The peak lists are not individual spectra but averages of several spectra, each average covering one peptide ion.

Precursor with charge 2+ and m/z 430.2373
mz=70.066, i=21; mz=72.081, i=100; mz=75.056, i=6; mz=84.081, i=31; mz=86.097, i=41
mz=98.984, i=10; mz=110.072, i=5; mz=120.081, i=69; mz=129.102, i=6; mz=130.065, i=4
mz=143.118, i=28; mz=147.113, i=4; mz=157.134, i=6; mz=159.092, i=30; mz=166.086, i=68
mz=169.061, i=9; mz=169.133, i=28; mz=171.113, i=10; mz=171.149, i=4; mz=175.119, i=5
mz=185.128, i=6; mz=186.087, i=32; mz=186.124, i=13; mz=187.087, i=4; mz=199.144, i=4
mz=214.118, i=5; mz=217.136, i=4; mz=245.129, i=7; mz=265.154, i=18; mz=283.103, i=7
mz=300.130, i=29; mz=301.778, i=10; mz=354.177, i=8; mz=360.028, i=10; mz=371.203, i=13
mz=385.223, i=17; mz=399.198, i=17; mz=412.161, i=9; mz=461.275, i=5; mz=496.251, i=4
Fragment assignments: 70.066 is P immonium, 72.081 is V immonium, 120.081 is F immonium, 166.086 is y_1, 169.061 is b_2-NH3, 171.149 is int(VV-CO), 186.087 is b_2, 186.124 is int(NV-CO), 187.087 is b_2 M+1, 199.144 is int(VV), 214.118 is int(NV), 265.154 is y_2, 283.103 is b_3-NH3, 300.130 is b_3, 371.203 is a_4, 399.198 is b_4, 461.275 is y_4, 496.251 is b_5
Proposed peptide: GQNVPVVF
Certainty: 99%
Could also be: none
Intensity explained: 60%; Bond coverage: 6 of 7; Species: Escherichia coli; Order taken from the database: G1-Q2

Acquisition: The material is from Escherichia coli. Peptides were fragmented with HCD.